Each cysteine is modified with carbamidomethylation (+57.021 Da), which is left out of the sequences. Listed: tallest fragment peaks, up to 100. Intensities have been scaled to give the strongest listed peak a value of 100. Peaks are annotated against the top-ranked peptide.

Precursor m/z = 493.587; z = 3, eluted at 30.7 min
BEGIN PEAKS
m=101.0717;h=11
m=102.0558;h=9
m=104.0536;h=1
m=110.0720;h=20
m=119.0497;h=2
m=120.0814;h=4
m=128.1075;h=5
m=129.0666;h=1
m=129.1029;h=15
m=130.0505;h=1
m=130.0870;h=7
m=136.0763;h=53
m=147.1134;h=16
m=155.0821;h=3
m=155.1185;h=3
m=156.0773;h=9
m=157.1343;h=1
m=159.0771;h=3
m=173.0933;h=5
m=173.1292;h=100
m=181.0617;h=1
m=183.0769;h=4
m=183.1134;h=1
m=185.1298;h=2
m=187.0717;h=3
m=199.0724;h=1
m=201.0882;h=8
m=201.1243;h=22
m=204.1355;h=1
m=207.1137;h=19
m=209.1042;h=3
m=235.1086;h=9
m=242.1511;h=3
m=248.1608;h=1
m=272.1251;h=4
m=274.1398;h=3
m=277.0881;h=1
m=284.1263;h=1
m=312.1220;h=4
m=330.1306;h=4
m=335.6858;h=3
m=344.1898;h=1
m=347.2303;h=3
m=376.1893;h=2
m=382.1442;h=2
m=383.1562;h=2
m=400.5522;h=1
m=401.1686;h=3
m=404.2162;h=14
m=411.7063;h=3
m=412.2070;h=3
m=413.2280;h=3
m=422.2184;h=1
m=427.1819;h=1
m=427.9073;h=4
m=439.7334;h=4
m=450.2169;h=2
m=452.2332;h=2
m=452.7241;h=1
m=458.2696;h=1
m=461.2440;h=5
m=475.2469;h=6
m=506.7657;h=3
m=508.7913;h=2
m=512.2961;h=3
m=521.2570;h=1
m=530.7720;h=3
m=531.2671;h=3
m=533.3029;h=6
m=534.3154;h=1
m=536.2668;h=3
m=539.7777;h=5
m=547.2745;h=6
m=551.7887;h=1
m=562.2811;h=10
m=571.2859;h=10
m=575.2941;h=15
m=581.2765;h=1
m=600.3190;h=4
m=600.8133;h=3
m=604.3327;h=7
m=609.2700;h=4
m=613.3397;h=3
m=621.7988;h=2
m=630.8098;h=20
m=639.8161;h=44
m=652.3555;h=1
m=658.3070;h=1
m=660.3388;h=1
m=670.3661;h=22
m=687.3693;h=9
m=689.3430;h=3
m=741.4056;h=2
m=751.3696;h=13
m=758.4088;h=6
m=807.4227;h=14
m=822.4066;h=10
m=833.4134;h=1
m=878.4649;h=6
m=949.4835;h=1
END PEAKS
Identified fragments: 173.13 (a2), 639.82 (y12^2), 670.37 (y6), 201.12 (b2), 110.07 (imm. H), 630.81 (y12-H2O^2), 207.11 (y3^2), 575.29 (y11^2), 404.22 (y7^2), 807.42 (y7), 102.06 (imm. E), 156.08 (y1), 201.09 (internal EA), 878.46 (y8), 475.25 (y9^2), 539.78 (y10^2), 173.09 (internal EA-CO), 439.73 (y8^2), 272.13 (internal AEA), 330.13 (internal EAE), 312.12 (internal EAE-H2O), 183.08 (internal EA-H2O), 159.08 (internal GT), 335.69 (y6^2), 413.23 (y3), 530.77 (y10-H2O^2), 689.34 (y13^2), 401.17 (internal EAEA), 531.27 (y10-NH3^2), 209.10 (internal AH), 613.34 (y5), 512.30 (y4), 183.11 (b2-H2O), 652.36 (y6-H2O)
ID: TVEAEAAHGTVTRH 99%
Modifications: none; Elemental formula: C61H99N21O22; Calculated monoisotopic mass: 1477.7274 Da; Bonds covered: 12 of 13; Taxon: Homo sapiens; Observed mass: 1477.739 Da; Stretches of unproven order: T12-R13

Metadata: Taxon: Homo sapiens. Fragmentation mode: HCD.